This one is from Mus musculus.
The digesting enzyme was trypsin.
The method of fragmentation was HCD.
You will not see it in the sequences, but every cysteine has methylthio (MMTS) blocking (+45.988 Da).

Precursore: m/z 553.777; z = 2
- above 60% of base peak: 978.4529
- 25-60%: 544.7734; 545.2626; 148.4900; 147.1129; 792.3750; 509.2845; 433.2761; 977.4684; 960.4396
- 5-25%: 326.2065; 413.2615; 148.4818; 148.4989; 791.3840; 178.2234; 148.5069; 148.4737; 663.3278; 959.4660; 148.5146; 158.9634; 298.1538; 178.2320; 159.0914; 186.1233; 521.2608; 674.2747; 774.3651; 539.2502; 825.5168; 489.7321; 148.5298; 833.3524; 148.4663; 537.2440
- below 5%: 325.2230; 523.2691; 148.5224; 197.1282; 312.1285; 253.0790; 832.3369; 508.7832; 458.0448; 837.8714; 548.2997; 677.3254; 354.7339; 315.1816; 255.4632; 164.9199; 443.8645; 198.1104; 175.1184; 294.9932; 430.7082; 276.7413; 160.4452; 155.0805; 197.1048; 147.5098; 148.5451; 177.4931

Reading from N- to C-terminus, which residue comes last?
Lysine, K.

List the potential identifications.
KWQ[Deamidated]DDTGKK
Reliability: very strong

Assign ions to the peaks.
147.1129: y1, 159.0914: immonium W, 186.1233: internal-GK, 298.1538: b2-NH3, 315.1816: b2, 433.2761: y4, 489.7321: y8++, 544.7734: precursor-H2O++, 545.2626: precursor-NH3++, 548.2997: y5, 663.3278: y6, 674.2747: b5, 774.3651: y7-H2O, 792.3750: y7, 832.3369: b7, 960.4396: b8, 978.4529: y8

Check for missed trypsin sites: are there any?
Missed sites: 2, after K1 and K8.